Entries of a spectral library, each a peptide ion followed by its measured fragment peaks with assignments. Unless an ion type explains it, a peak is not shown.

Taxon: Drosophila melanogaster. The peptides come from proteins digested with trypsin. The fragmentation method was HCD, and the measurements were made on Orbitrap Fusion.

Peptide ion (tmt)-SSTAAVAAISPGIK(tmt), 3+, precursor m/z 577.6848
```text
115.086 [13] [internal AA-CO]
143.081 [11] [internal AA]
143.118 [23] [internal AV-CO]
155.081 [81] [internal PG]
157.097 [51] [internal SP-CO]
157.133 [34] [internal AI-CO]
171.113 [31] [internal AV]
173.128 [10] [internal IS-CO]
185.092 [36] [internal SP]
185.128 [15] [internal AI]
201.123 [56] [internal IS]
224.103 [11] [internal SPG-H2O]
230.170 [137] [whole tag]
242.113 [42] [internal SPG]
242.149 [13] [internal AAV]
268.165 [11] [internal PGI]
272.160 [24] [internal AIS]
317.201 [16] [b1]
322.220 [158] [y4^2]
365.736 [13] [y5^2]
376.275 [315] [y1]
404.233 [15] [b2]
487.271 [16] [b3-H2O]
489.359 [123] [y2]
505.281 [59] [b3]
546.381 [348] [y3]
558.308 [15] [b4-H2O]
619.361 [46] [a5]
629.346 [13] [b5-H2O]
643.433 [613] [y4]
647.355 [999] [b5]
712.453 [15] [y5-H2O]
718.431 [40] [a6]
730.465 [262] [y5]
746.424 [453] [b6]
789.470 [13] [a7]
817.461 [379] [b7]
843.549 [32] [y6]
860.503 [16] [a8]
888.498 [323] [b8]
914.586 [14] [y7]
1001.581 [17] [b9]
```
Posterior probability: 99%

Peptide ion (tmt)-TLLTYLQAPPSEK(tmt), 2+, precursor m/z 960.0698
```text
136.075 [176] [imm. Y]
230.169 [999] [whole tag]
331.217 [380] [b1]
376.275 [410] [y1]
444.301 [428] [b2]
557.385 [153] [b3]
658.435 [386] [b4]
786.456 [777] [y5]
821.499 [163] [b5]
822.500 [168] [b5 iso1]
857.487 [246] [y6]
934.579 [173] [b6]
935.580 [180] [b6 iso1]
```
Posterior probability: 99%